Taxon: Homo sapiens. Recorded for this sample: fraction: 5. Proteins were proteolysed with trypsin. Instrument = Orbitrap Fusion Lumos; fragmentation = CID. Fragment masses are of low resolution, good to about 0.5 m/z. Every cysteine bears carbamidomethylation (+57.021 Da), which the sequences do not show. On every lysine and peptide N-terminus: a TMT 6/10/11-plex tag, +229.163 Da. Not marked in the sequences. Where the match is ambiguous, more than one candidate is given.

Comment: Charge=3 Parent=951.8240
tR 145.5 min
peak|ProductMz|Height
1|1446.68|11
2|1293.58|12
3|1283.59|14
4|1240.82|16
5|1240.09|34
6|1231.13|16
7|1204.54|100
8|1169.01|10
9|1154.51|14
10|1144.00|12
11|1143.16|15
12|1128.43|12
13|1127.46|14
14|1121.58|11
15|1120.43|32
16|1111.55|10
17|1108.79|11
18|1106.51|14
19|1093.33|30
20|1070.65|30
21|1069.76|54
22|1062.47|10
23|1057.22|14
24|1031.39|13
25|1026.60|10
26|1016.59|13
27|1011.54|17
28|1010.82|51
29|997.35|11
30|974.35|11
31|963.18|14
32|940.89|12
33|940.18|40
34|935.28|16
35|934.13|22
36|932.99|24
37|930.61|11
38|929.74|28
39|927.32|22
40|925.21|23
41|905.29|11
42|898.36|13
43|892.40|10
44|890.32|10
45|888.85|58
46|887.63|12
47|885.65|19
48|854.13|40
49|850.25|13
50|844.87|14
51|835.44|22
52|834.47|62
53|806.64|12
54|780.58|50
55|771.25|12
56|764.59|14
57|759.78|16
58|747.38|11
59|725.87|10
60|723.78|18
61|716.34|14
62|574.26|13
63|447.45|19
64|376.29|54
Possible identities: {"ALYYWNNEYIM[+15.9949]SLISDNAAK": "90%"}
Elemental formula: C125[13C]8H199N27[15N]2O38S
Theoretical neutral mass: 2852.4461 Da
Error: +1.4 ppm
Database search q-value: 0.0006
Neutral mass: 2852.450 Da
Order not fixed by the main ion series: A1-N7, S12-I14
Ions assigned: 1204.54 is b18++ | 834.47 is y6+ | 376.29 is y1+ | 1010.82 is b14++ | 780.58 is b10++ | 854.13 is b11++ | 1240.09 is b19++ | 835.44 is y6+ isotope | 447.45 is y2+ | 1283.59 is b8+ | 1154.51 is b7+ | 844.87 is b11-H2O++ | 747.38 is y5+ | 1446.68 is b9+ | 1169.01 is b17++ | 1111.55 is b16++